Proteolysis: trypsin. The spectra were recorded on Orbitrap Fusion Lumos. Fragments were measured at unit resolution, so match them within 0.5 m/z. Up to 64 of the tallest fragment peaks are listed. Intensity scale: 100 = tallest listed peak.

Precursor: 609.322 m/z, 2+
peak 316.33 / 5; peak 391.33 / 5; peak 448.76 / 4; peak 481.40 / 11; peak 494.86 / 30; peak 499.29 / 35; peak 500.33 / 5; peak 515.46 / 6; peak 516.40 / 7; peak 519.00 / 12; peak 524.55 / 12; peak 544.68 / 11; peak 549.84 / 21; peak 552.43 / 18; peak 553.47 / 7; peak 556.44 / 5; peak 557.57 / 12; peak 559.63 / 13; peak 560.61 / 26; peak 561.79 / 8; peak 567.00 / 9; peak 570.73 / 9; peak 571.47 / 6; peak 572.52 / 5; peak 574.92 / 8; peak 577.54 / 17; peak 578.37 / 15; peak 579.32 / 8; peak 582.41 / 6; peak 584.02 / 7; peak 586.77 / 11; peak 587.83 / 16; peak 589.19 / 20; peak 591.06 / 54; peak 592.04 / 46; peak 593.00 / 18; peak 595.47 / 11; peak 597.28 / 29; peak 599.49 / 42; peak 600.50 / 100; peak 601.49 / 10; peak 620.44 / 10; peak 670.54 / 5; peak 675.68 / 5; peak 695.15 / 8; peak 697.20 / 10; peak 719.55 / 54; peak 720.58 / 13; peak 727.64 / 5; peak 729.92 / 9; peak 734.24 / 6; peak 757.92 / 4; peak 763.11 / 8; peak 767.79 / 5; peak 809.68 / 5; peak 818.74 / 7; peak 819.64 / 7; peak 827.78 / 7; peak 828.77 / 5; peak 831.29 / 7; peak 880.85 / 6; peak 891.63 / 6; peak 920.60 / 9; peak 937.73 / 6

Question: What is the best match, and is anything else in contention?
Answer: VAQTVAASVDEK (0.98)

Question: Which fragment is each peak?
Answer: 391.33: y3+ | 577.54: y5+ | 719.55: y7+ | 524.55: y10++ | 499.29: b5+ | 827.78: b9+ | 481.40: b5-H2O+ | 552.43: b6-H2O+ | 809.68: b9-H2O+ | 600.50: precursor-H2O++ | 500.33: b5+ iso1 | 720.58: y7+ iso1

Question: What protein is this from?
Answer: Protein kinase domain-containing protein (SELMODRAFT_76749, D8QT47), residues 479 to 490 (shared; other genes: 1).

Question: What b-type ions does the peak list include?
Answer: b5 and b9.

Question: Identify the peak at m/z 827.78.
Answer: The ion at m/z 827.78 is b9+, corresponding to the first 9 residues (VAQTVAASV), charge 1+.